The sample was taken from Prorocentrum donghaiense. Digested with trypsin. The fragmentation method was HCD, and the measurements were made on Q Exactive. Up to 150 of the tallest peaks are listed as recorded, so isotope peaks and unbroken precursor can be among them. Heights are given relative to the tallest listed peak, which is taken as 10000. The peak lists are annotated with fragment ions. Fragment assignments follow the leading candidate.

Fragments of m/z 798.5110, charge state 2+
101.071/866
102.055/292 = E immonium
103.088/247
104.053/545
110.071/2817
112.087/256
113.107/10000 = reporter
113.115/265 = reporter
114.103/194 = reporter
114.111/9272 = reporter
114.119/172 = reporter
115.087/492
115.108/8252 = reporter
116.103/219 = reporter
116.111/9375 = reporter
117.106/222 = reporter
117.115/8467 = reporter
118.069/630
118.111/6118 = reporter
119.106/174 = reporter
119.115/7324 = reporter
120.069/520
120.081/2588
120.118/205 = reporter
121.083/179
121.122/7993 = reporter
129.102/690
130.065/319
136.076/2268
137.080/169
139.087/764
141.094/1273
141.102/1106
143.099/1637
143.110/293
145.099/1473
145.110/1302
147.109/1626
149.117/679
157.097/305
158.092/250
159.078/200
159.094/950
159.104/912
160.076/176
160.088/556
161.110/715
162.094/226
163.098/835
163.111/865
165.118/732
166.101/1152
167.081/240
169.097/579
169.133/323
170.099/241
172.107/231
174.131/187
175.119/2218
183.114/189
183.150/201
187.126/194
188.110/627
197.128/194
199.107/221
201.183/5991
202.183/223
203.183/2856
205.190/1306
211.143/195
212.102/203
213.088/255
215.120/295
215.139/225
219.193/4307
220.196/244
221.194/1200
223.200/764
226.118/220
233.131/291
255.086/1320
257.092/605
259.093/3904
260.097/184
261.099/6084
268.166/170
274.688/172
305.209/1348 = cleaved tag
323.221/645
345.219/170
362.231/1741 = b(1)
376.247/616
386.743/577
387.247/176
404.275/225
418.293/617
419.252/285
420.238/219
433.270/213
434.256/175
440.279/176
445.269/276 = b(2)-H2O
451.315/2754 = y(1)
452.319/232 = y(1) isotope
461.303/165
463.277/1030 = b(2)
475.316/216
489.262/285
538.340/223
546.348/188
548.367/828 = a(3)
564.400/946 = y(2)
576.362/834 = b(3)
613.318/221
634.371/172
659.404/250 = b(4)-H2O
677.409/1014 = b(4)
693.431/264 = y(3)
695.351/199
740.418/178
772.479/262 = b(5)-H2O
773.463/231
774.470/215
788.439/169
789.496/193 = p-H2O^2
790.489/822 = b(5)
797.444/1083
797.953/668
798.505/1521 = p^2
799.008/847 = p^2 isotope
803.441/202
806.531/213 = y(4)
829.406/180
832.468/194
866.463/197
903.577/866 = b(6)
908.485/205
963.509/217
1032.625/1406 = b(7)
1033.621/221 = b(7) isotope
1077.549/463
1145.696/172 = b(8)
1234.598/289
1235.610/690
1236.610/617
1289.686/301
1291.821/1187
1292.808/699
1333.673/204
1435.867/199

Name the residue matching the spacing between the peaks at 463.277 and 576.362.
Difference 113.085, in line with leucine or isoleucine (L/I) (residue mass 113.084).

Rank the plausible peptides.
(+304.21)-GTITLLELK(+304.21) (confidence 0.99)

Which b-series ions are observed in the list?
b1, b2, b3, b4, b5, b6, b7 and b8.